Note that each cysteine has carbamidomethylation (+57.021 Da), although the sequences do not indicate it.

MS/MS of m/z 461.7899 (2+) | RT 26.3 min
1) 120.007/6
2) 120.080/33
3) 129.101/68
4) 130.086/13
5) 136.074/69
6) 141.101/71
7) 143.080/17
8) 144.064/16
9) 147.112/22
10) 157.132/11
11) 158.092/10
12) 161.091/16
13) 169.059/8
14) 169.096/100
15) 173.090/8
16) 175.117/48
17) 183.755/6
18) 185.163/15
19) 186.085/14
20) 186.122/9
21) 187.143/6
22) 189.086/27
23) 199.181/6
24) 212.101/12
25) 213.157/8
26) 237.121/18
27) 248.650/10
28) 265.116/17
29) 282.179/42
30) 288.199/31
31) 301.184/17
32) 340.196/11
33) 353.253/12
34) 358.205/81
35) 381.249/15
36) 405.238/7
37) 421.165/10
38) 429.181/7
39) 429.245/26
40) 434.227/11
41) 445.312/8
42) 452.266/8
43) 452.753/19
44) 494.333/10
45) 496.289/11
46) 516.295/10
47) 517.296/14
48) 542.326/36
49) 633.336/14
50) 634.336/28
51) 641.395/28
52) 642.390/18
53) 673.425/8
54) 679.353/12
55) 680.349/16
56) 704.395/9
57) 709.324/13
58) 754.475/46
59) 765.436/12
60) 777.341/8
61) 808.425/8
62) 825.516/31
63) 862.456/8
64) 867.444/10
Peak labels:
ion	m/z
y1 +K	147.112
y3 +PN	358.205
y4 +A	429.245
y5 +L	542.326
y6 +V	641.395
y7 +L	754.475
y8 +A	825.516
b2 +PA	169.096
b3 +L	282.179
b4 +V	381.249
b5 +L	494.333
y1-18	129.101
y1-17	130.086
y3-18	340.196
a2	141.101
a4	353.253
Assignment: PALVLAPNK
ID confidence: 0.99
Molecular formula: C43H75N11O11
Monoisotopic mass: 921.5648 Da
Mass error: +0.5 ppm
Intensity explained: 46%
Cleavages seen: 7 of 8
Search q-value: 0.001

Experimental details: Protease used: trypsin. MS instrument: Orbitrap Exploris 480 | fragmentation: HCD.